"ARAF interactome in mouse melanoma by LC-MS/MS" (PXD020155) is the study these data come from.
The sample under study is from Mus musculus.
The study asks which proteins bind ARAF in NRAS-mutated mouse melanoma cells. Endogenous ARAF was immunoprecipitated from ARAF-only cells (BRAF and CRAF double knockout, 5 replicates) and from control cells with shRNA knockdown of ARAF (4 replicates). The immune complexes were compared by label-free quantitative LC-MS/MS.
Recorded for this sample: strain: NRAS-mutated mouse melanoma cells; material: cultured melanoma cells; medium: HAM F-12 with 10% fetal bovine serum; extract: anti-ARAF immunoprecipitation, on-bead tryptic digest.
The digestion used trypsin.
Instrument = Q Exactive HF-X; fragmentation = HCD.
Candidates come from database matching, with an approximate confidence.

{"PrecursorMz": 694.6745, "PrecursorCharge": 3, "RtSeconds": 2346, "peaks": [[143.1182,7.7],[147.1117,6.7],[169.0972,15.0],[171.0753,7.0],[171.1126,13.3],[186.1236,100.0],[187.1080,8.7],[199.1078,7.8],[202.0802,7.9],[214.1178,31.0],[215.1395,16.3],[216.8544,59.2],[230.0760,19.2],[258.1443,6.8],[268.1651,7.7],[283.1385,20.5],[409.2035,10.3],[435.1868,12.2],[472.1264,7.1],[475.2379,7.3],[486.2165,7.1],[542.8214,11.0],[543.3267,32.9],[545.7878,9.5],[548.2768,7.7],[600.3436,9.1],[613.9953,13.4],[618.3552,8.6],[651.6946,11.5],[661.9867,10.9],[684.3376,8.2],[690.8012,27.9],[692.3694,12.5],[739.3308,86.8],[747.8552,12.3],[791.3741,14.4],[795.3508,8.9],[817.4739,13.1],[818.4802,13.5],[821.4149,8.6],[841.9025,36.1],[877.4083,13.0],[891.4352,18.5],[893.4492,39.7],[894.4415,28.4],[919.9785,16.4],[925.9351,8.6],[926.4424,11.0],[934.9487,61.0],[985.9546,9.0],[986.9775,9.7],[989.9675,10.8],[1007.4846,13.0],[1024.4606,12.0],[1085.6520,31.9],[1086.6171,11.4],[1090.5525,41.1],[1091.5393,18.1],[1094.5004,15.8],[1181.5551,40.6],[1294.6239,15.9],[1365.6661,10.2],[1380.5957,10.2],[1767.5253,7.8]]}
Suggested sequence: NVSVTSEALSSNPSYNREK [confident, 99%]
Modifications: none | Formula: C86H140N26O34 | Calculated monoisotopic mass: 2081.0025 Da | Matched intensity: 39% | Bond coverage: 12 of 18 | Protein: Selenocysteine insertion sequence-binding protein 2 (Secisbp2, Q3U1C4) | Protein positions: 338-356 | Order not shown by the fragments: N1-V2, P13-E18
Peak labels:
  147.11 y1
  186.12 a2
  214.12 b2
  258.14 y2-H2O
  283.14 b3-H2O
  747.86 y13++
  791.37 y14++
  841.90 y15++
  891.44 y16++
  893.45 y7
  925.94 y17-H2O++
  926.44 y17-NH3++
  934.95 y17++
  1007.48 y8
  1094.50 y9
  1181.56 y10
  1294.62 y11
  1365.67 y12